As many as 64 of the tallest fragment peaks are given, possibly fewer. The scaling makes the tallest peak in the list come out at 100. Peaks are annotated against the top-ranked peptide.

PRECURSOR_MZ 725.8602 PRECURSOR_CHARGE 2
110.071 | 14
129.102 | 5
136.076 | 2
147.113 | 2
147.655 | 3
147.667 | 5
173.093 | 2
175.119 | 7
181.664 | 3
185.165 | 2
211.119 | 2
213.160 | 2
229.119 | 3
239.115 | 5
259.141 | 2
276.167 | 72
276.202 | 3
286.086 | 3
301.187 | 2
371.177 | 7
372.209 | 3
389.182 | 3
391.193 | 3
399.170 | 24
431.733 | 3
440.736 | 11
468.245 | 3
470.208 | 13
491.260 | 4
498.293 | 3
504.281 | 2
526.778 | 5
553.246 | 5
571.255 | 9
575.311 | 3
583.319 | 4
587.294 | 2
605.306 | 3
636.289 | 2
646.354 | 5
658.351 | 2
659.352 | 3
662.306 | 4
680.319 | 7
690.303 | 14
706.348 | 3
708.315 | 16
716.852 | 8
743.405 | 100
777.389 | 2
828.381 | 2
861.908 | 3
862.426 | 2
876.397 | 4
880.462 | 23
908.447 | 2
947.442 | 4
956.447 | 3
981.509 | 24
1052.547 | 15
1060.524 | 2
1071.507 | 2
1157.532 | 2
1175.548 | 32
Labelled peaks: 110.071 immonium H; 173.093 int. AT; 175.119 y1; 211.119 int. TH-CO; 229.119 int. LD; 239.115 int. TH; 259.141 y2-NH3; 276.167 y2; 286.086 b3; 371.177 a4; 372.209 y7++; 391.193 y3; 399.170 b4; 431.733 y8-H2O++; 440.736 y8++; 468.245 int. PAALD; 470.208 b5; 491.260 y9++; 504.281 y4; 526.778 y10++; 553.246 b6-H2O; 571.255 b6; 575.311 y5; 583.319 y11++; 646.354 y6; 680.319 a7; 690.303 b7-H2O; 708.315 b7; 716.852 precursor-H2O++; 743.405 y7; 876.397 b9; 880.462 y8; 947.442 b10; 981.509 y9; 1052.547 y10; 1060.524 b11; 1157.532 b12-H2O; 1175.548 b12
Peptide candidates:
- C(pyrocam)AALATHPAALDTR 70%
Measured neutral mass: 1449.706 Da

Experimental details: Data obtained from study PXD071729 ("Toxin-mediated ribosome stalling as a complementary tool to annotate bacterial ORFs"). The biological source of the sample is Mycobacterium tuberculosis H37Rv. Protease used: trypsin. Recorded on Orbitrap Eclipse.